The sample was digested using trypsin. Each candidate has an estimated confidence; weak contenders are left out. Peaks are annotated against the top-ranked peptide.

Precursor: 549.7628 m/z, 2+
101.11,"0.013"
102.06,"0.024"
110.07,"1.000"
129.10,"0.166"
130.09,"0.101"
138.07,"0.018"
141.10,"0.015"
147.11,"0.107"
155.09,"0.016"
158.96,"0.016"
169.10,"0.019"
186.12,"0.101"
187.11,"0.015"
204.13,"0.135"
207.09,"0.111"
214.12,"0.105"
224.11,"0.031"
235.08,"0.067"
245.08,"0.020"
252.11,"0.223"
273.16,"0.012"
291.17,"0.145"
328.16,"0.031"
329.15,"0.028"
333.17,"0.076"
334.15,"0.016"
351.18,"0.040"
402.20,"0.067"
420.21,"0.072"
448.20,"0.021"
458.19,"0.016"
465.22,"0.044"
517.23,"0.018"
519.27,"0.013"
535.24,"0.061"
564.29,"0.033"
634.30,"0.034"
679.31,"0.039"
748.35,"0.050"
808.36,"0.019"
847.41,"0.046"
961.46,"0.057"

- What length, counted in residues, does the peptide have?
  Its length is 10 residues.

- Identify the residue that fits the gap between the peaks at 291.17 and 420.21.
  The gap amounts to 129.04; the matching residue is glutamate (E) at residue mass 129.04.

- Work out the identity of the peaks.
  101.11: immonium K
102.06: immonium E
110.07: immonium H
129.10: y1-18
130.09: y1-17
147.11: y1
186.12: y2-18
187.11: y2-17
204.13: y2
214.12: int NV
224.11: a2
235.08: b2-17
245.08: int DE
252.11: b2
273.16: y3-18
291.17: y3
328.16: int NVN
329.15: int NVD
333.17: b3-18
334.15: b3-17
351.18: b3
402.20: y4-18
420.21: y4
448.20: b8^2
458.19: int NVDE
465.22: b4
517.23: y5-18
535.24: y5
564.29: b5
634.30: y6
679.31: b6
748.35: y7
808.36: b7
847.41: y8
961.46: y9

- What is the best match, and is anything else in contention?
  1. HNVNVDESGK 99%

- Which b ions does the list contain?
  b2, b3, b4, b5, b6, b7 and b8.